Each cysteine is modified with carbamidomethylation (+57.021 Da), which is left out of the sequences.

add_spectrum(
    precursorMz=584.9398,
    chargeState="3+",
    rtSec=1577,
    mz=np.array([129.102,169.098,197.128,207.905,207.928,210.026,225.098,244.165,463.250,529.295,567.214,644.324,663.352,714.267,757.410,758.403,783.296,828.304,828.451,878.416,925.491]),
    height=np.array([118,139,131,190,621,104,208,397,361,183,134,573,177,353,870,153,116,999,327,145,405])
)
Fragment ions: y1-H2O at 129.102, int PA at 169.098, b2 at 225.098, y2 at 244.165, y9++ at 463.250, y5 at 529.295, b6-H2O at 567.214, y6 at 644.324, b7 at 714.267, y7 at 757.410, b8 at 828.304, y8 at 828.451, y9 at 925.491
Candidate sequences:
  SHGSESENPAIDSPTPK [99%]
Formula: C72H113N21O30
Calculated mass: 1751.7962 Da
Mass error: +0.8 ppm
Explained intensity: 76%
Backbone bonds with an ion: 8 of 16
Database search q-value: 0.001
Protein match: Catalase-peroxidase (katG, A0A9R0NXZ1)
Location: 31-47
Organism: Amycolatopsis mediterranei
Neutral mass: 1751.798 Da
Order not fixed by the main ion series: S1-H2, G3-E7, S13-T15, P16-K17

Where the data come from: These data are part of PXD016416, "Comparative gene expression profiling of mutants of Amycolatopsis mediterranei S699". The sample comes from Amycolatopsis mediterranei S699. The sample: material: cells. Digestion enzyme: trypsin. These spectra were measured on Q Exactive.